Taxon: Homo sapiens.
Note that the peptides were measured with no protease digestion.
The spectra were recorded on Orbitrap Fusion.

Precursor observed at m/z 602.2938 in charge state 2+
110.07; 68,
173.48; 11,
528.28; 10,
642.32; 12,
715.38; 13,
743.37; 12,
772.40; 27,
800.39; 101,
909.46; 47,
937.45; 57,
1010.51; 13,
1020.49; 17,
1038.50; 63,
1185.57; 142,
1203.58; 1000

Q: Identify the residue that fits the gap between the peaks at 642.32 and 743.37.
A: The step is 101.05; threonine (T) has residue mass 101.05 and matches it.

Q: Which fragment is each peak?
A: 110.07: H immonium, 528.28: b4, 642.32: b5, 715.38: a6, 743.37: b6, 772.40: a7, 800.39: b7, 909.46: a8, 937.45: b8, 1010.51: a9, 1020.49: b9-H2O, 1038.50: b9, 1203.58: parent

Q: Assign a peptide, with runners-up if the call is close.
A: RIEENTGHTF (very high)

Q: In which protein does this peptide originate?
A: Alpha-ketoglutarate-dependent dioxygenase alkB homolog 3 (ALKBH3, Q96Q83), residues 164 to 173.

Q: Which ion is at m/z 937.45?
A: The signal at m/z 937.45 is annotated b8: the first 8 residues (RIEENTGH), charge 1+.

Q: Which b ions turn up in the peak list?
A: b4, b5, b6, b7, b8 and b9.